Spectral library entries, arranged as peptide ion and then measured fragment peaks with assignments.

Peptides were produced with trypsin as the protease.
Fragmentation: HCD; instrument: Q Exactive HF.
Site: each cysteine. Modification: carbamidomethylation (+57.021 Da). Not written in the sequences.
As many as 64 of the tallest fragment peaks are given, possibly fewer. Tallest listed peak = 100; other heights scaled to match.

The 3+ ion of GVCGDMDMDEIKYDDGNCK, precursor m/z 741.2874
104.053:11 immonium M
116.016:5
127.050:8
129.102:100 a(2)+
130.086:3 y(1)-NH3+
133.043:64 immonium C(cam)
136.076:3 immonium Y
145.042:2
147.113:5 y(1)+
157.097:19 b(2)+
171.076:2
190.064:4 int. CG-CO
201.033:2
218.059:11 int. CG
219.079:5 int. DM-CO
226.117:3
245.076:4 int. DE
247.075:9 int. DM
289.132:4 a(3)+
307.143:13 y(2)+
316.058:4
317.128:8 b(3)+
333.085:32 int. CGD
362.101:7 int. DMD
371.099:3
376.116:5 int. MDE
388.127:2
419.123:4 int. GDMD
421.184:3 y(3)+
464.124:2 int. CGDM
478.205:18 y(4)+
489.194:2
491.143:6 int. DMDE
493.138:3 int. DMDM
500.212:6 y(8)++
556.754:2 y(9)++
561.139:3
562.133:4
576.221:2
579.151:6
593.234:18 y(5)+
612.268:2 y(10)-H2O++
678.785:4 y(11)++
683.915:2
691.231:2 y(6)-NH3+
708.263:13 y(6)+
744.310:7 y(12)++
801.818:9 y(13)++
825.216:2
853.314:2 y(7)-H2O+
867.344:8 y(14)++
871.324:26 y(7)+
924.851:4 y(15)++
953.369:10 y(16)++
982.409:2 y(8)-NH3+
999.421:15 y(8)+
1024.855:4 y(17)-NH3++
1025.379:2
1033.371:5 y(17)++
1112.512:5 y(9)+
1113.496:2
1241.524:3 y(10)+
1356.565:5 y(11)+
1487.621:2 y(12)+
Estimated confidence: very strong

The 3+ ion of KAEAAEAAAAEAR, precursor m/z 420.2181
102.055:7 immonium E
104.053:10
110.071:100
112.087:7 immonium R-NH3
115.087:13
129.102:7
136.075:6
143.081:9
143.117:4
149.023:5
156.077:6
158.092:10 y(1)-NH3+
162.102:9
166.061:4
169.097:7
169.132:5
175.119:33 y(1)+
187.107:7
190.098:4
201.088:4
207.087:4
225.097:19
232.141:5
236.065:4
239.112:7
246.156:25 y(2)+
253.092:27
255.145:18
272.122:5
272.171:27
282.118:4
290.159:4
303.179:38
312.185:41
334.149:5
351.685:10
352.160:4
360.693:21
363.177:4 b(8)-NH3++
369.698:21
375.198:8 y(3)+
378.187:5
385.254:20
401.220:5
401.721:6
401.983:4
410.224:9
410.725:13
442.276:5
446.236:16 y(4)+
468.290:7
471.255:7 b(5)+
486.302:62
496.285:9
517.272:21 y(5)+
524.327:4
588.307:7 y(6)+
600.299:14 b(6)+
606.348:5
623.362:16
659.345:4 y(7)+
671.329:11 b(7)+
738.383:8
742.362:5
Estimated confidence: very strong

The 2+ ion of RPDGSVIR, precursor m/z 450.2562
110.072:100
112.087:29 immonium R-NH3
115.087:11
116.071:7
140.082:10
156.114:8
157.109:29 y(1)-H2O+
158.092:23 y(1)-NH3+
162.103:23
169.134:33
175.119:94 y(1)+
190.099:11
195.113:9
197.129:12
207.089:5
225.099:39
235.083:7
237.135:7 b(2)-NH3+
246.156:11
253.093:53
253.177:25
254.160:19 b(2)+
255.145:7
271.177:11 y(2)-NH3+
272.171:15
281.089:5
292.105:7
312.154:29
316.176:4
318.119:15
336.129:35
351.688:7
352.159:18 b(3)-NH3+
369.188:36 b(3)+
372.204:14 y(7)++
380.155:15
385.255:5
401.221:14
403.209:7
420.734:22
421.223:23
423.273:4
431.207:12
441.255:13 precursor-H2O++
441.743:81 precursor-NH3++
486.304:7
513.243:12 b(5)+
531.325:69 y(5)+
567.292:10
584.314:17 a(6)+
595.286:14 b(6)-NH3+
612.310:35 b(6)+
629.329:12 y(6)-NH3+
646.354:21 y(6)+
680.381:6
697.401:24 a(7)+
698.416:6
702.375:13
708.375:5
725.393:20 b(7)+
726.388:8
743.403:48 y(7)+
801.444:8
840.463:11
Estimated confidence: very strong

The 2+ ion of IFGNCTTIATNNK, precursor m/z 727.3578
101.071:6
102.055:3
104.053:18
110.072:8
120.081:17 immonium F
129.102:5 y(1)-H2O+
172.115:25
195.087:5
204.134:15
215.139:5
217.137:100
227.066:4
233.164:21 a(2)+
243.134:7
244.093:6
245.132:32
261.158:9 b(2)+
296.135:6
319.140:3
323.181:5
341.192:30
353.156:3
355.124:4
358.170:5 y(3)-NH3+
373.134:3
374.174:9
375.197:5 y(3)+
377.193:5
409.218:3
412.229:12
469.166:4
471.222:4
475.756:3
476.246:8 y(4)+
481.251:4
489.201:5
499.262:50
547.284:13 y(5)+
582.250:6
594.334:3
597.300:3
600.262:5
606.304:3
612.346:31
660.369:5 y(6)+
662.849:3
714.273:3
725.431:16
731.303:3
761.415:6 y(7)+
822.444:3
839.473:21
844.391:4
862.463:6 y(8)+
950.505:11
967.533:9
1008.475:3
1022.492:4 y(9)+
1065.525:4
1082.557:24
1176.533:3 b(11)-NH3+
1193.574:14
1211.600:26
1324.686:3
Estimated confidence: very strong